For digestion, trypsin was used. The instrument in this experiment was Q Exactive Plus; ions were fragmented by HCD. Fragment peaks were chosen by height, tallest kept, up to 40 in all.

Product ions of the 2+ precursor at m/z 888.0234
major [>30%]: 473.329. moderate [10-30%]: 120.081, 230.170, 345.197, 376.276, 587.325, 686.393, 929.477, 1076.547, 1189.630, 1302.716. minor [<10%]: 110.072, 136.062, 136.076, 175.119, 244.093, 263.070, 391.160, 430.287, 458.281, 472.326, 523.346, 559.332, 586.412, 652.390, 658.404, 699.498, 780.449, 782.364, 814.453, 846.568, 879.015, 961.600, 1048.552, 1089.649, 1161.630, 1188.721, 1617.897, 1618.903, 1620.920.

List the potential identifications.
[TMT6plex]-DIEVQDFLIPK[TMT6plex] [very strong]

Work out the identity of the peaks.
{"y1+ +K[TMT6plex]": 376.276, "y2+ +P": 473.329, "y3+ +I": 586.412, "y4+ +L": 699.498, "y5+ +F": 846.568, "y6+ +D": 961.600, "y7+ +Q": 1089.649, "y8+ +V": 1188.721, "b1+ +[TMT6plex]-D": 345.197, "b2+ +I": 458.281, "b3+ +E": 587.325, "b4+ +V": 686.393, "b5+ +Q": 814.453, "b6+ +D": 929.477, "b7+ +F": 1076.547, "b8+ +L": 1189.630, "b9+ +I": 1302.716, "a2+": 430.287, "a3+": 559.332, "a7+": 1048.552, "a8+": 1161.630, "parent-H2O++": 879.015, "int. QD": 244.093, "int. QDF": 391.160, "imm(F)": 120.081, "tag ion": 230.170}

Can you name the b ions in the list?
b1, b2, b3, b4, b5, b6, b7, b8 and b9.

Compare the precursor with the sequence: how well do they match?
Theoretical m/z = 888.0214, thus error = +2.3 ppm.